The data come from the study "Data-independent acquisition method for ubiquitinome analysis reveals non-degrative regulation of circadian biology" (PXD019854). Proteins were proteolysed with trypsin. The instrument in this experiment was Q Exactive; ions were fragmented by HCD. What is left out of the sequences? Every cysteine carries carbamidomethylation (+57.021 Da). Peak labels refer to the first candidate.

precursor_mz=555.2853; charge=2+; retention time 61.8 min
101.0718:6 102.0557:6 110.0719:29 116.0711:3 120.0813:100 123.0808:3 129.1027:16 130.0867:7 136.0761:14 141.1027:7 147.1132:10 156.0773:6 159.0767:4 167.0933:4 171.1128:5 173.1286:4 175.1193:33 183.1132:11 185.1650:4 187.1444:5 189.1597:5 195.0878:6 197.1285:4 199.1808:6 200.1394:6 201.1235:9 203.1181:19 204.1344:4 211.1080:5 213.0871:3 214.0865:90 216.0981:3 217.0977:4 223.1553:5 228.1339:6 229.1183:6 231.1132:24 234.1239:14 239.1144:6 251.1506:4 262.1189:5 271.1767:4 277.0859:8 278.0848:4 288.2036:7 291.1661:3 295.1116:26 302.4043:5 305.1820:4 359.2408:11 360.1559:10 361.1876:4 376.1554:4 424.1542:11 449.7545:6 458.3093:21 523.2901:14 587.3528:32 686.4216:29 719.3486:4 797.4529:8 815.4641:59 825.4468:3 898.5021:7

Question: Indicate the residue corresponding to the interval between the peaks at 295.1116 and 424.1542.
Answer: Between the peaks lies a gap of 129.0426, matching glutamate (E), for which the residue mass is 129.0426.

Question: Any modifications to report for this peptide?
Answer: Yes: oxidation on M2.

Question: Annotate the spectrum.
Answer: y1 at 175.1193, y2 at 288.2036, y3 at 359.2408, y4 at 458.3093, y5 at 587.3528, y6 at 686.4216, y7 at 815.4641, b2 at 295.1116, b3 at 424.1542, y2-NH3 at 271.1767, y7-H2O at 797.4529, y8-CH4SO at 898.5021, b2-CH4SO at 231.1132, b3-CH4SO at 360.1559, parent-CH4SO 2+ at 523.2901, internal VA at 171.1128, internal EV-CO at 201.1235, internal EV-H2O at 211.1080, internal EV at 229.1183, internal M[+15.9949]E at 277.0859, internal M[+15.9949]EV at 376.1554, immonium E at 102.0557, immonium F at 120.0813

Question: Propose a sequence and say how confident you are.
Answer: FM[+15.9949]EVEVAIR
Confidence: firm, 99%
Next best: nothing close

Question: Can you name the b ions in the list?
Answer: b2 and b3.

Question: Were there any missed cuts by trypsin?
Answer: No missed cleavages.

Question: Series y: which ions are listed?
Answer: y1, y2, y3, y4, y5, y6 and y7.